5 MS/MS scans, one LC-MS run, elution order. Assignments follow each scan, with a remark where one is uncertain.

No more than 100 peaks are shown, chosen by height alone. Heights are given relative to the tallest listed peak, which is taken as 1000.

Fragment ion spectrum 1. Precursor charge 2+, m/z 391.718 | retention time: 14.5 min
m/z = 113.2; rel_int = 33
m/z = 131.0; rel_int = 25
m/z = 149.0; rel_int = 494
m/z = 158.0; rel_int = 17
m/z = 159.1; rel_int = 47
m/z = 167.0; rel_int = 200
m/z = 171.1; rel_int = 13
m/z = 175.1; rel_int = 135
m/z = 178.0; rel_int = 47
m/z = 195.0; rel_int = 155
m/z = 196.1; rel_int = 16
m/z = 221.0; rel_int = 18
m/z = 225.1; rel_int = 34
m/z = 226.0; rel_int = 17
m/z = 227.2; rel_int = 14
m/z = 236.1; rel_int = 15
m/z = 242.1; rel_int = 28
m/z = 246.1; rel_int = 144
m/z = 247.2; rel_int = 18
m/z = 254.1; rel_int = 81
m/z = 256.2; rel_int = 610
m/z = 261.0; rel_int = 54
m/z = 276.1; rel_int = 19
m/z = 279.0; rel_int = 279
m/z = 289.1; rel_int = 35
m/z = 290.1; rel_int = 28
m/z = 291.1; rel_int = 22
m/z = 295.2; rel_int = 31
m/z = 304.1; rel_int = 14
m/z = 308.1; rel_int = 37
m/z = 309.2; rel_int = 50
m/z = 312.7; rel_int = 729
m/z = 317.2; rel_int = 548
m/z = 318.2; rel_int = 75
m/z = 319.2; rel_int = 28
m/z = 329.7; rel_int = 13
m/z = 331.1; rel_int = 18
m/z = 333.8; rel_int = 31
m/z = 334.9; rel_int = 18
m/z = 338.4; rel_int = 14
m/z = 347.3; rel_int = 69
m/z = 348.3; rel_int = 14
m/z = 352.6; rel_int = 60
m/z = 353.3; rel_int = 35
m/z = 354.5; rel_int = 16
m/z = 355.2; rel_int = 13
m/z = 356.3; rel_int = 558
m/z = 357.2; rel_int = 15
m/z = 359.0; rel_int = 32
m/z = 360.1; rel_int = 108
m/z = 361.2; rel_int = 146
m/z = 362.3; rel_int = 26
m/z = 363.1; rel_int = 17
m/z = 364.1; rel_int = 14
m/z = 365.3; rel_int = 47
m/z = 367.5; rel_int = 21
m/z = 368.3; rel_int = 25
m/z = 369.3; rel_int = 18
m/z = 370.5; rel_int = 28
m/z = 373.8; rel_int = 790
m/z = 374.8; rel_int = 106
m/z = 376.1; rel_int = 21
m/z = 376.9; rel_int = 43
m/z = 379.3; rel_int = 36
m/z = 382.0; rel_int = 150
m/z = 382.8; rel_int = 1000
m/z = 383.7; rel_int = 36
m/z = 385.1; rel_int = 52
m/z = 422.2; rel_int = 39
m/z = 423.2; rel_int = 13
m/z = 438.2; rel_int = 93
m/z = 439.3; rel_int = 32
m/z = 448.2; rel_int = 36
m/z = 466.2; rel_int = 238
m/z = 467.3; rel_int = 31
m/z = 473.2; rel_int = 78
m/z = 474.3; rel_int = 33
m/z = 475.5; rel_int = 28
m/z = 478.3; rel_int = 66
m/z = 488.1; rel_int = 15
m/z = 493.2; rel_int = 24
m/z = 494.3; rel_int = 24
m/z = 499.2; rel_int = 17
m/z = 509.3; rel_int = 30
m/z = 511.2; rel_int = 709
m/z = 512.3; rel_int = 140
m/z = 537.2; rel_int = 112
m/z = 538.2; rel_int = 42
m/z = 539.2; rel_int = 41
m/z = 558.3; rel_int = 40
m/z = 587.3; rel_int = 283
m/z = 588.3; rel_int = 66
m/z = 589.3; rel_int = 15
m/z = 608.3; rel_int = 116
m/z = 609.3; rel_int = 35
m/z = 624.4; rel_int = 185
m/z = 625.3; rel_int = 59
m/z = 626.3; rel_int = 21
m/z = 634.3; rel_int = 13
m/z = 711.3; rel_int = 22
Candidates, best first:
- ASLH(+57.02)AAR - 75%
Annotation: {"382.8": "precursor-H2O 2+", "312.7": "y5 2+", "511.2": "y4", "256.2": "y4 2+", "356.3": "y6 2+", "317.2": "y3", "466.2": "b4", "624.4": "y5", "246.1": "y2", "512.3": "y4 13C", "175.1": "y1", "608.3": "b6", "537.2": "b5", "438.2": "a4", "254.1": "b3-H2O", "625.3": "y5 13C", "159.1": "b2", "538.2": "b5 13C", "448.2": "b4-H2O", "609.3": "b6 13C", "467.3": "b4 13C", "131.0": "a2", "711.3": "y6"}

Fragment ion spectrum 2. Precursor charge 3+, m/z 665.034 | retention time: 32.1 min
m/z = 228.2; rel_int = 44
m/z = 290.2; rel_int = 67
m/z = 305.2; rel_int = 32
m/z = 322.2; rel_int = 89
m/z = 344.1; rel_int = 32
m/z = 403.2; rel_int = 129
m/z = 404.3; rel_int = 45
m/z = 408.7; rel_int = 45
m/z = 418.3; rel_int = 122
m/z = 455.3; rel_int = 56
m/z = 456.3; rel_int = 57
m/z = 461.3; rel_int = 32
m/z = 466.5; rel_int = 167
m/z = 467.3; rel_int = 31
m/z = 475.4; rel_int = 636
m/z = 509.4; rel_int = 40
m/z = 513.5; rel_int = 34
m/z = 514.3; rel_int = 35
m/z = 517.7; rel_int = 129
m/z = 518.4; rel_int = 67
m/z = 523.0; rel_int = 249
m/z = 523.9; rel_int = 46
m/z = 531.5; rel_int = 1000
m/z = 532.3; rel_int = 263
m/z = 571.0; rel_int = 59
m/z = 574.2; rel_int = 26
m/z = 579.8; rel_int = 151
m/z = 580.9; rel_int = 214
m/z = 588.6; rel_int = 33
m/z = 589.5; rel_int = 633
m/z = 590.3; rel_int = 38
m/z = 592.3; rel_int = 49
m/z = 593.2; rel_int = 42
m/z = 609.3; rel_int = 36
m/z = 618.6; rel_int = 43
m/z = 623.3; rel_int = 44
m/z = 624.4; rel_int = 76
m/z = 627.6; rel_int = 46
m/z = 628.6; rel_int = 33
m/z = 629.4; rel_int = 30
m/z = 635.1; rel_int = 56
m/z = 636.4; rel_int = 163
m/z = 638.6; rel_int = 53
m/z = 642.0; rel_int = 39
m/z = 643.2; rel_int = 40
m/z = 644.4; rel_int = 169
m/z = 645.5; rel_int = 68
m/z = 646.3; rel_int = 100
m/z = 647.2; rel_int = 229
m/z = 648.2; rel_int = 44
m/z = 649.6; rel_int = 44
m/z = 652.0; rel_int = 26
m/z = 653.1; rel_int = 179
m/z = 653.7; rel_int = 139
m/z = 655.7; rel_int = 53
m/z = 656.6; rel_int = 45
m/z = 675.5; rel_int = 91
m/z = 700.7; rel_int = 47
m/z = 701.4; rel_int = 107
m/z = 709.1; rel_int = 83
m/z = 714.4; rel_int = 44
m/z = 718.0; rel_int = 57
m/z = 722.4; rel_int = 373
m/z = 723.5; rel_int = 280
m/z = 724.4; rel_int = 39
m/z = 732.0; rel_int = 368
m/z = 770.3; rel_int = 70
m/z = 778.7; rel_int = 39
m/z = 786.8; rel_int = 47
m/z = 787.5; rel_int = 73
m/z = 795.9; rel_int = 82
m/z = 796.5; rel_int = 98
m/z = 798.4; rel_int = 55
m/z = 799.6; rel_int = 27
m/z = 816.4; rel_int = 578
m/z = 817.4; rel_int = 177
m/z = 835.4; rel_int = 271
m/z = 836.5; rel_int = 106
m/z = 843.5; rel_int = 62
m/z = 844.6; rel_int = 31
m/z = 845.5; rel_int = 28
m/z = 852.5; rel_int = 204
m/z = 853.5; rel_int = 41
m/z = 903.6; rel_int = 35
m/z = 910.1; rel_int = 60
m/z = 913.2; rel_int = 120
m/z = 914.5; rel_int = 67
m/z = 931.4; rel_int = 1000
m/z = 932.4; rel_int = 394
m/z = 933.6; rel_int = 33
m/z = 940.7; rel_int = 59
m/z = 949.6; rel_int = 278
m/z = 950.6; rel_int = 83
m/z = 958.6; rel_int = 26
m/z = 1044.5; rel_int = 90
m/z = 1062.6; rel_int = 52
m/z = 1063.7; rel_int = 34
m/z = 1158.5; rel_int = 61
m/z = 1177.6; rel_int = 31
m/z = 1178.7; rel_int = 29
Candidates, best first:
- LGGARPAVLNLDN(+0.98)GIQIDR - 98%
Annotation: {"531.5": "b11 2+", "931.4": "y8", "475.4": "b10 2+", "589.5": "b12 2+", "816.4": "y7", "932.4": "y8 13C", "722.4": "b8", "732.0": "b15 2+", "949.6": "b10", "835.4": "b9", "523.0": "y9 2+ or b11-H2O 2+", "647.2": "b13 2+", "852.5": "b17 2+", "817.4": "y7 13C", "644.4": "y5", "466.5": "b10-H2O 2+ or y8 2+", "636.4": "y11 2+", "579.8": "y10 2+", "403.2": "y3", "418.3": "b9 2+", "701.4": "y6", "836.5": "b9 13C", "675.5": "b14 2+", "1044.5": "y9", "950.6": "b10 13C", "795.9": "b16 2+", "645.5": "y5 13C", "290.2": "y2", "1158.5": "y10", "910.1": "b18 2+", "940.7": "y18 2+", "455.3": "b5", "798.4": "y7-H2O", "1062.6": "b11", "404.3": "y3 13C", "228.2": "b3", "623.3": "b7", "1063.7": "b11 13C", "1177.6": "b12", "1178.7": "b12 13C", "799.6": "y7-H2O 13C"}

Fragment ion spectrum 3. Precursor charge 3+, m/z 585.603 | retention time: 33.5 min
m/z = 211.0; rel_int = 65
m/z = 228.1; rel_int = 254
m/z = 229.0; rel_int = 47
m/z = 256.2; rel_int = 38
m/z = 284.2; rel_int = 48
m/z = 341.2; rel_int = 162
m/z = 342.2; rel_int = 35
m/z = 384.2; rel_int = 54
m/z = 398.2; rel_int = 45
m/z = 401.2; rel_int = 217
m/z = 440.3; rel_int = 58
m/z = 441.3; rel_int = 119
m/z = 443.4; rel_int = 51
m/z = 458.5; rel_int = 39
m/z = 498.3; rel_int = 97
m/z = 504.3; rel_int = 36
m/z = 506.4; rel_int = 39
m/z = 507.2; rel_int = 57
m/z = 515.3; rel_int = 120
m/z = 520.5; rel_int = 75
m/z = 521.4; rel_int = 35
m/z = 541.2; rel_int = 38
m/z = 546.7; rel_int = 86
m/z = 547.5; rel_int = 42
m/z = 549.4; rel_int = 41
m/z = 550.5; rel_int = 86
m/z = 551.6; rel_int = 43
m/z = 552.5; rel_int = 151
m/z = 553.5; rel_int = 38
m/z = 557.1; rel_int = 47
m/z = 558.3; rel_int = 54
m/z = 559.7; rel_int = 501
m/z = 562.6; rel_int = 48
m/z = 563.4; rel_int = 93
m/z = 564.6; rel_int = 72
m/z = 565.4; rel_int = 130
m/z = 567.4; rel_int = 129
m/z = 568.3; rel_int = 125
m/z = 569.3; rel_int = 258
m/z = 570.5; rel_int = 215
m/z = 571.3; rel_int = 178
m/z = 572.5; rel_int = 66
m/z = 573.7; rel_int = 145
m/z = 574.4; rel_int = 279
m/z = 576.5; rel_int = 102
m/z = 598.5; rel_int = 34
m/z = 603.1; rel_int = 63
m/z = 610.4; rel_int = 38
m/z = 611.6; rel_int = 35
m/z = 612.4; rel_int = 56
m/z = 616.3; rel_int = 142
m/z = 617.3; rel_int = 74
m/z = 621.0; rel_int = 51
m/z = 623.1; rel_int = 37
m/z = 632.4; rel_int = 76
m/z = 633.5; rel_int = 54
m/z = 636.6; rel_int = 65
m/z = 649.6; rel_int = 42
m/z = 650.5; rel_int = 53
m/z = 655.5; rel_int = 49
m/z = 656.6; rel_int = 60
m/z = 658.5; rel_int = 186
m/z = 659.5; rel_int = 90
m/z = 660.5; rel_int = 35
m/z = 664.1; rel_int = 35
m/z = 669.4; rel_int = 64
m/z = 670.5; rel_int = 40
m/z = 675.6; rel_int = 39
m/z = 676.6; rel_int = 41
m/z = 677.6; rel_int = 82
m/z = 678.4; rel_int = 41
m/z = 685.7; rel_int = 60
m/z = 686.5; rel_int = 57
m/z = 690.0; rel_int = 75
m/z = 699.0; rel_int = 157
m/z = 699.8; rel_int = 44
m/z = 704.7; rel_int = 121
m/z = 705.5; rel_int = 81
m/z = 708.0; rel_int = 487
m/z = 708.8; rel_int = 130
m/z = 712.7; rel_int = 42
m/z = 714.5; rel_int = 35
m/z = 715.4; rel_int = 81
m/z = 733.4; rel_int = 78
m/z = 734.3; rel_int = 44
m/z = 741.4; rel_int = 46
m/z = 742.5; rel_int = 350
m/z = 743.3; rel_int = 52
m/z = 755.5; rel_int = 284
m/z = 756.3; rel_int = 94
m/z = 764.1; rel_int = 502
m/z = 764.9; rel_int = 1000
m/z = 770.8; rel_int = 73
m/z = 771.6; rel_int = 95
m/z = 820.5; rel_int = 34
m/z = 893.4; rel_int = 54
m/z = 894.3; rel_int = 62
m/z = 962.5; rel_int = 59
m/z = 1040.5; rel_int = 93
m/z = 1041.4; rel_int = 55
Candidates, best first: none found

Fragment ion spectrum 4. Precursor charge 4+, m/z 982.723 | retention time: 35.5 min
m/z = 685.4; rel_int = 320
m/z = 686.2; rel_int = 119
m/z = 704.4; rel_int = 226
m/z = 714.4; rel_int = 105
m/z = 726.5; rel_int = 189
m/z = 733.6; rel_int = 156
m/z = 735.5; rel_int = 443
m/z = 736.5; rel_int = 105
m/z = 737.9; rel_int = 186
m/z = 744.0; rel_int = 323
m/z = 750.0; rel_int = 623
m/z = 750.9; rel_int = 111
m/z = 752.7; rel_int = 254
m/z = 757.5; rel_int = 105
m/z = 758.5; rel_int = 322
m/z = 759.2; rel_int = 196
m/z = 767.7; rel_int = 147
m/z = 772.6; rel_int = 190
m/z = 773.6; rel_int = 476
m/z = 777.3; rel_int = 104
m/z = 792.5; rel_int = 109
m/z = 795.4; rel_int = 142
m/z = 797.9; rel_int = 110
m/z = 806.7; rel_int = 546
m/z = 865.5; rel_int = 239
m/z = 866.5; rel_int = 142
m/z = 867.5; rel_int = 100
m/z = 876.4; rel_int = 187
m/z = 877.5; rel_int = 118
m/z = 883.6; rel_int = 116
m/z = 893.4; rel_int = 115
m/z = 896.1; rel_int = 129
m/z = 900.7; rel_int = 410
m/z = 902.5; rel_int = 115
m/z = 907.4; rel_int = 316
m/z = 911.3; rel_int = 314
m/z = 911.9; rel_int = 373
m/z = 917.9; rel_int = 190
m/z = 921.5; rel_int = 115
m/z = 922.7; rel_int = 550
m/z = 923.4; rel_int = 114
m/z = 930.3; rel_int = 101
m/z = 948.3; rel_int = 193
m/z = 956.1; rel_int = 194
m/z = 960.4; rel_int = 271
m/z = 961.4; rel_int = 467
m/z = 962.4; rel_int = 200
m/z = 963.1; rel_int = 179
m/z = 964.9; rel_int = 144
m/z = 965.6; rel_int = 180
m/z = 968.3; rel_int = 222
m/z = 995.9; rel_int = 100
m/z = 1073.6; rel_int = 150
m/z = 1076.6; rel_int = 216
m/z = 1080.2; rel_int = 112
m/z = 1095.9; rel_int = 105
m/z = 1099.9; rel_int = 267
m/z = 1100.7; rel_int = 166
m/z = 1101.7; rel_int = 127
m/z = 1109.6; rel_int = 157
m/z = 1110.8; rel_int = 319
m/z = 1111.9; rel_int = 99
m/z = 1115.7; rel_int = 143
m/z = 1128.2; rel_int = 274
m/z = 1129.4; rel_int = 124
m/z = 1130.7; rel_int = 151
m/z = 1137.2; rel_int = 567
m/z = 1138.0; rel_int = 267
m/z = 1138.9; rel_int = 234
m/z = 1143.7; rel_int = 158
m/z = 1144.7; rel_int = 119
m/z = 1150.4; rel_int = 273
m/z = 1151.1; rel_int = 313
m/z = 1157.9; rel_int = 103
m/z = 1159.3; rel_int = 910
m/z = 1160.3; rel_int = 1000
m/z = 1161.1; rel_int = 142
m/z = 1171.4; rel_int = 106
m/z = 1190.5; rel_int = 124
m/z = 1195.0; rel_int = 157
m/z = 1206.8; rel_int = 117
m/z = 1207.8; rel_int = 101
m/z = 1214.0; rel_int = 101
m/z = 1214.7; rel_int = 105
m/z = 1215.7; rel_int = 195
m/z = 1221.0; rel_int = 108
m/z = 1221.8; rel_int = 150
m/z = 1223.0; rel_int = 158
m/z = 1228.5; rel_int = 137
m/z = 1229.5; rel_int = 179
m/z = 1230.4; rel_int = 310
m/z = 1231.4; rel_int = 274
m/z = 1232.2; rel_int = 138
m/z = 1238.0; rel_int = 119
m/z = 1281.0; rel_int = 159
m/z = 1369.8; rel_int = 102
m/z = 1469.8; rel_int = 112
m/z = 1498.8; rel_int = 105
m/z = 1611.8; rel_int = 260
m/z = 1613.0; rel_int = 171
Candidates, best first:
- IEPQAPVDKDLYELPPEEAASIPQTPTQLSDVIDR, carrying an iron(III) ion in place of three protons (+52.911 Da) at an undetermined site - 40%
Annotation: {"1159.3": "y21 2+", "750.0": "b13 2+", "806.7": "b14 2+", "735.5": "b7", "685.4": "b12 2+", "1110.8": "y20 2+", "1230.4": "b22 2+", "1611.8": "b14", "704.4": "y6", "968.3": "b17 2+", "1215.7": "y22 2+", "1143.7": "y10", "1144.7": "y10 13C", "1469.8": "y13", "1498.8": "b13", "736.5": "b7 13C", "1369.8": "b12"}

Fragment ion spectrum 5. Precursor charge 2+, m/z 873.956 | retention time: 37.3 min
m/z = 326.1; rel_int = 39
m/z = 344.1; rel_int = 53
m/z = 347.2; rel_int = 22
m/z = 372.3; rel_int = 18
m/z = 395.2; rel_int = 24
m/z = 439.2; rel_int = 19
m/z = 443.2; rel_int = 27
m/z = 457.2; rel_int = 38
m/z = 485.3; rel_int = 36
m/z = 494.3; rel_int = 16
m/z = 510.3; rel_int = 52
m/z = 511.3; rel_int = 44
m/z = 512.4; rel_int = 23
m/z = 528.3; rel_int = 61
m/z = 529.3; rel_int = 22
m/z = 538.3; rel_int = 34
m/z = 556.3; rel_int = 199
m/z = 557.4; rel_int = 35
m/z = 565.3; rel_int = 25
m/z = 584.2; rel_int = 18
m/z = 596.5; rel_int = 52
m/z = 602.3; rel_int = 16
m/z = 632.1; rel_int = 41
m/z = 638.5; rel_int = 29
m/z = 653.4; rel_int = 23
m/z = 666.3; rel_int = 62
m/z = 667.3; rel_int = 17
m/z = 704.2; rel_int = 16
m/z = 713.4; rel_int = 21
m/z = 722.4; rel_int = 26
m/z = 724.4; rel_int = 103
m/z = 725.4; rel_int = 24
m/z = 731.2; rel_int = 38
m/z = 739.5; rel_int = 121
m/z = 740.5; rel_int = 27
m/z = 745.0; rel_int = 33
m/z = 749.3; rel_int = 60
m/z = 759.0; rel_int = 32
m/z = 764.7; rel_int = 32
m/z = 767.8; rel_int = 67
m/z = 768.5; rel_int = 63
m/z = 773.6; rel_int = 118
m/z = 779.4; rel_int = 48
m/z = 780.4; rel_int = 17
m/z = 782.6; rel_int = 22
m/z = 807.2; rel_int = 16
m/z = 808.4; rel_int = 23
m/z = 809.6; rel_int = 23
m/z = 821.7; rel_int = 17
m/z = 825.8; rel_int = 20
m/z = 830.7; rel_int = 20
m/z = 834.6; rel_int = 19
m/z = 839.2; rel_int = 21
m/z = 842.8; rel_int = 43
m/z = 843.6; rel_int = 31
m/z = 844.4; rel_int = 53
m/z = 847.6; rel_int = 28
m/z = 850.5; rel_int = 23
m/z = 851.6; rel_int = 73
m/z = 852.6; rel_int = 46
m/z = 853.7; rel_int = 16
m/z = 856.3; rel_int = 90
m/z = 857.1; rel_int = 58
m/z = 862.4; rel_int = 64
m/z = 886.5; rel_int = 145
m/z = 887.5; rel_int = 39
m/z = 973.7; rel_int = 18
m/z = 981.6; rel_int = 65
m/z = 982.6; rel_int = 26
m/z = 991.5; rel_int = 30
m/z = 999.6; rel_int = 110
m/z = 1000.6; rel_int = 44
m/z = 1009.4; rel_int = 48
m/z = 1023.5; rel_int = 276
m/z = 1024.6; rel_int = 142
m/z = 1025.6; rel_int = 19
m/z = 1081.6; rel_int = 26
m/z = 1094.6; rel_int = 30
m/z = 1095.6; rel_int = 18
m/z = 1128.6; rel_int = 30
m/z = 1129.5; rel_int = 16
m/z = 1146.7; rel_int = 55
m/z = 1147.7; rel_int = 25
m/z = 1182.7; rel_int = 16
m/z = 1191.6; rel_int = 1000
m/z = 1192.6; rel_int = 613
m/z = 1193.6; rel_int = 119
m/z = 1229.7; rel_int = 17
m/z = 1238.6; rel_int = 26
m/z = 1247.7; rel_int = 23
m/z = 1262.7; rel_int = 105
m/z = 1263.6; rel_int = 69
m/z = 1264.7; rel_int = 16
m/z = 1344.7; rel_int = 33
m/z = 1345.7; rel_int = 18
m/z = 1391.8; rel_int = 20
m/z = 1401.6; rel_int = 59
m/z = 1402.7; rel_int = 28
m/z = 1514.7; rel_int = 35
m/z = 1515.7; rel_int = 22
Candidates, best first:
- LVE(+14.02)EAPAPFLTDFQR - 70%
- LVEE(+14.02)APAPFLTDFQR - 15%
The doubt is over which residue is modified.
Annotation under the best match: {"1191.6": "y10", "1192.6": "y10 13C", "1023.5": "y8", "556.3": "b5", "1024.6": "y8 13C", "1262.7": "y11", "724.4": "b7", "1263.6": "y11 13C", "666.3": "y5", "528.3": "a5", "779.4": "y6", "485.3": "b4", "557.4": "b5 13C", "538.3": "b5-H2O", "1094.6": "y9", "1081.6": "b10", "565.3": "y4", "725.4": "b7 13C", "653.4": "b6", "1095.6": "y9 13C", "780.4": "y6 13C", "667.3": "y5 13C", "1182.7": "b11"}

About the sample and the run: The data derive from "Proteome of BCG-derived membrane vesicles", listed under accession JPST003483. Organism(s): Mycobacterium tuberculosis variant bovis BCG. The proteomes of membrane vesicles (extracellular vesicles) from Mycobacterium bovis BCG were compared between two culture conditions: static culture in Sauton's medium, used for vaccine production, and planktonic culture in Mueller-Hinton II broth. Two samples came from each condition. Sample details: strain: BCG; material: membrane vesicles; extract: SDS-PAGE in-gel tryptic digest. Proteins were digested with trypsin. Source instrument: LTQ Orbitrap Velos Pro. Fragment tolerance: 0.5 m/z.